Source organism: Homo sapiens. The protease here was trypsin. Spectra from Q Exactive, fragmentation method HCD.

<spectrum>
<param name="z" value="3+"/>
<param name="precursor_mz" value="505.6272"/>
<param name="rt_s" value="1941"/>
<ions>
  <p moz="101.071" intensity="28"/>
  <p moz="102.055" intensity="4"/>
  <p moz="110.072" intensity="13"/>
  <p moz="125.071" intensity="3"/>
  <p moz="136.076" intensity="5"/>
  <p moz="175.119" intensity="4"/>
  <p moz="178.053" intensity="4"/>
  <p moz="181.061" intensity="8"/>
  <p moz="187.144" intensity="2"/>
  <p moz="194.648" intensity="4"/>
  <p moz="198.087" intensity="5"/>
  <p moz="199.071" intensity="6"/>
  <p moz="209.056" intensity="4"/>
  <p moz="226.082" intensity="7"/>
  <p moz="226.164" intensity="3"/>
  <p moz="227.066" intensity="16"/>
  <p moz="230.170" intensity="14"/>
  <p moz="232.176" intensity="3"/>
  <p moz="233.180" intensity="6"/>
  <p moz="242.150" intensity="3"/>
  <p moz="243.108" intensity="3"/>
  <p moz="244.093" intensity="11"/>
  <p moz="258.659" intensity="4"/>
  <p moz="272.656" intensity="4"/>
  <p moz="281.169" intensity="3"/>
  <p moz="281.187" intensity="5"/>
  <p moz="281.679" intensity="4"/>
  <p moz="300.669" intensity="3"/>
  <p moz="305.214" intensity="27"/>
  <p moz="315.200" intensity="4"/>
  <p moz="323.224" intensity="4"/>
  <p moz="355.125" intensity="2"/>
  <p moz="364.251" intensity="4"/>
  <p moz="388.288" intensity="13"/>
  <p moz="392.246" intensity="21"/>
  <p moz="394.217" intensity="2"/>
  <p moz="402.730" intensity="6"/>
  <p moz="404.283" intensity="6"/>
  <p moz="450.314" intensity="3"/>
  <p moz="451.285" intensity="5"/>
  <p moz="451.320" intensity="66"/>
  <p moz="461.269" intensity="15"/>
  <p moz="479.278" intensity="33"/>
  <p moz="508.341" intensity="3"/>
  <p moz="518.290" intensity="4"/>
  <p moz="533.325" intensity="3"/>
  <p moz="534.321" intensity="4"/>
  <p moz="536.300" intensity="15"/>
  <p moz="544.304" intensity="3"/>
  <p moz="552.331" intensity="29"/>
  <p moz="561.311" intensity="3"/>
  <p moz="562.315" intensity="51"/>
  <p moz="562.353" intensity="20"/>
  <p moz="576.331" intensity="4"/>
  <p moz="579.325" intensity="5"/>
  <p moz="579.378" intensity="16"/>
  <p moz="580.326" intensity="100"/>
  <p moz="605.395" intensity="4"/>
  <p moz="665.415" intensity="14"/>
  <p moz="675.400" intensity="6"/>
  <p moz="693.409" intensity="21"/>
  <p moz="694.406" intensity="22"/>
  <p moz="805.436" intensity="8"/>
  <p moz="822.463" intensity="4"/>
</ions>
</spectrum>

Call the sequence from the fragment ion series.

With m/z 505.6272 and charge 3+, the precursor has a neutral mass of 1513.860 Da.

y series (read from the C-terminus; start 19.018, water plus a proton):
y1 451.320: +432.302 = K(+304.21)
y2 579.378: +128.058 = Q
y3 694.406: +115.028 = D
y4 822.463: +128.057 = Q
Between the last y ion and the whole peptide (MH+): 692.40 = a gap of unknown composition

Stepping through the b ions from the N-terminus, beginning from a proton (1.007):
b1 392.246: +391.239 = S with the terminal +304.21
b2 479.278: +87.032 = S
b3 580.326: +101.048 = T
b4 693.409: +113.083 = L/I

The match is (+304.21)-SSTIQDQK(+304.21) (calculated mass 1513.860 Da). Note that the steps do not separate L from I.

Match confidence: 0.99
Peak annotations:
  580.326 b3
  451.320 y1
  562.315 y7++
  479.278 b2
  552.331 a3
  101.071 imm(Q)
  305.214 cleaved tag
  694.406 y3
  392.246 b1
  693.409 b4
  562.353 y2-NH3
  579.378 y2
  461.269 b2-H2O
  665.415 a4
  244.093 QD internal
  805.436 y4-NH3
  402.730 y4-H2O++
  675.400 b4-H2O
  451.285 a2
  822.463 y4
  281.679 y2-NH3++
  364.251 a1
  226.164 y1++
  242.150 IQ internal